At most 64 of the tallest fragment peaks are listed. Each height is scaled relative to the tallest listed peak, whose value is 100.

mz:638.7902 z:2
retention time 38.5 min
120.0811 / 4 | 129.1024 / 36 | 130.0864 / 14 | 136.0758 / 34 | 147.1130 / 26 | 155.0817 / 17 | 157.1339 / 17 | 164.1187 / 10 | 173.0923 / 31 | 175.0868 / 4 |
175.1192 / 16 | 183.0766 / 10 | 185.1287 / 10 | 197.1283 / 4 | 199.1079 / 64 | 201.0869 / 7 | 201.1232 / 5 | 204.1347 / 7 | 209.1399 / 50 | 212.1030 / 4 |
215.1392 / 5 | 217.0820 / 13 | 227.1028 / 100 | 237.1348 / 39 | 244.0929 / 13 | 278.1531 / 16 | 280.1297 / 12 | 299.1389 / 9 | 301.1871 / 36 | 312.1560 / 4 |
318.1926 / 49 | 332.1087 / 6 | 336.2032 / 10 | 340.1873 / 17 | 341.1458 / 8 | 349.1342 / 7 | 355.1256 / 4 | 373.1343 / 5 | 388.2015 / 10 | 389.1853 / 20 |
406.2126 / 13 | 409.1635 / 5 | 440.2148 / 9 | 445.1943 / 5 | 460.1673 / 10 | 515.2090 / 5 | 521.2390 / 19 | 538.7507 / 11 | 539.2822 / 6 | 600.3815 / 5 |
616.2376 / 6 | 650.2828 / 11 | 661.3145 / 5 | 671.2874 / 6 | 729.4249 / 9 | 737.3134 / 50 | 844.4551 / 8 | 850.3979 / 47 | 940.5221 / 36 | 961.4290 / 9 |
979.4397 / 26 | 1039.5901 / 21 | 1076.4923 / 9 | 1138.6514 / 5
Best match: EAPELSEDQMK
Confidence: very strong
PTMs: none | Elemental formula: C52H85N13O22S | Precursor error: +0.4 ppm | Bonds covered: 9 of 10 | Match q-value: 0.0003 | Source protein: Conserved domain protein (TDE_2435, Q73JI3) | Species: Treponema denticola
Fragment ions:
147.1130,y1
278.1531,y2
406.2126,y3
521.2390,y4
650.2828,y5
737.3134,y6
850.3979,y7
979.4397,y8
1076.4923,y9
538.7507,y9^2
201.0869,b2
129.1024,y1-H2O
130.0864,y1-NH3
388.2015,y3-H2O
389.1853,y3-NH3
961.4290,y8-H2O
183.0766,b2-H2O
280.1297,b3-H2O
173.0923,a2
332.1087,int(SED)
340.1873,int(PEL)
355.1256,int(EDQ-H2O)
373.1343,int(EDQ)
445.1943,int(LSED)
460.1673,int(SEDQ)
671.2874,int(PELSED)

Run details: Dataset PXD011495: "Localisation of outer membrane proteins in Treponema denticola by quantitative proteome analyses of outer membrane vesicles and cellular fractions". The sample analysed here came from Treponema denticola ATCC 35405. Experimental condition: strain: ATCC 35405. The peptides come from proteins digested with trypsin. Precursors were fragmented using HCD; instrument: Q Exactive.